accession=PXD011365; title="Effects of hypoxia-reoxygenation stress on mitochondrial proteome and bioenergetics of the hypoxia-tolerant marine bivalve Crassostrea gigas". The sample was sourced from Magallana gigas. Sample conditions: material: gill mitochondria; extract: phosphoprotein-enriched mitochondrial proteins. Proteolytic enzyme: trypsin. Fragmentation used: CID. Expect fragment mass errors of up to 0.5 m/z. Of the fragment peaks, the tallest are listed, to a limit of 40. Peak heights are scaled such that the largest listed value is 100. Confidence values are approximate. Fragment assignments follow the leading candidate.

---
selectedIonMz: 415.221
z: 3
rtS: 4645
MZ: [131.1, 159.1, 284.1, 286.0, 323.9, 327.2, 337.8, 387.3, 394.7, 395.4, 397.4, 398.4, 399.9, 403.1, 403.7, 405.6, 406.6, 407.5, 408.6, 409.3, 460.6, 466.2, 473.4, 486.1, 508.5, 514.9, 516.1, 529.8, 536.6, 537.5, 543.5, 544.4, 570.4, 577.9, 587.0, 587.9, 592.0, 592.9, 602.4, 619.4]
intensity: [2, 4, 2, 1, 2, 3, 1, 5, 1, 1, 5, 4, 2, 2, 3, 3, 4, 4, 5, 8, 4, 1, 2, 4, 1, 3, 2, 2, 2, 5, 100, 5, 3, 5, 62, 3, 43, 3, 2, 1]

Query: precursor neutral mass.
The calculation (m/z − 1.00728) × 3 returns 1242.641 Da.

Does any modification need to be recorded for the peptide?
No modifications to list.

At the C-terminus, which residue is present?
Lysine, written K.

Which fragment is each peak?
159.1 is b2; 409.3 is p-H2O+++; 543.5 is y8++; 570.4 is y4; 587.0 is y9++

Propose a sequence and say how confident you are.
ASDRPFYFIK
Match confidence: 95%

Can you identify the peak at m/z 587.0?
Peak at m/z 587.0, assigned y9++: the last 9 residues (SDRPFYFIK), charge 2+.